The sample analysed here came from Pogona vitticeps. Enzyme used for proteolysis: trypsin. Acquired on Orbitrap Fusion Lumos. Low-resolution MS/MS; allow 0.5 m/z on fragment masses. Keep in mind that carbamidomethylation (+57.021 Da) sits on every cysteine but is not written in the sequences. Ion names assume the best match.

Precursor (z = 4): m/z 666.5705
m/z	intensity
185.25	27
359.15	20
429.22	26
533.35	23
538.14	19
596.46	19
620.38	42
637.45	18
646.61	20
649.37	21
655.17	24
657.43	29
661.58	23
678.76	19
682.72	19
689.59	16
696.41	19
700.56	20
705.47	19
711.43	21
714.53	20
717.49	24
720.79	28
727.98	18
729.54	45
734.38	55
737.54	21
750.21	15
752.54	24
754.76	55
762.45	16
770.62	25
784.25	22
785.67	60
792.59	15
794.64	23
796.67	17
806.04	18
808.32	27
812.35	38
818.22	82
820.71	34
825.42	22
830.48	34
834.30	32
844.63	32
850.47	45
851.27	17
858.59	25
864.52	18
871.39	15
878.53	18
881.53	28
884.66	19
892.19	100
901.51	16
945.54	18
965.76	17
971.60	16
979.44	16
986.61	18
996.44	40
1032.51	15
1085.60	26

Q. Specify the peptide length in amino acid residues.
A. 25 residues long.

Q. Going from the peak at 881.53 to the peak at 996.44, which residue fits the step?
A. The spacing of 114.91 matches aspartate (D), whose residue mass is 115.03.

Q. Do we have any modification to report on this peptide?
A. The answer is no.

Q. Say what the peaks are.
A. 533.35 is y5, 620.38 is y6, 734.38 is y7, 881.53 is y8, 996.44 is y9, 752.54 is y14^2, 429.22 is b4, 700.56 is b6, 858.59 is b8, 945.54 is b9, 1032.51 is b10, 834.30 is b16^2, 892.19 is b17^2, 965.76 is b18^2, 864.52 is y8-NH3, 979.44 is y9-NH3, 185.25 is a2, 711.43 is b14^2 or b20^3

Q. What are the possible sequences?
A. IVTDRDTGSSKGFGFVDFNSAEDAK (confidence 99%)

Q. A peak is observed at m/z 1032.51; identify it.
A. The identity of the m/z 1032.51 peak is b10: the first 10 residues (IVTDRDTGSS), charge 1+.

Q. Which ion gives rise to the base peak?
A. m/z 892.19 = b17^2; the first 17 residues (IVTDRDTGSSKGFGFVD), charge 2+.

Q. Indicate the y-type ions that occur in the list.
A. y5, y6, y7, y8, y9 and y14.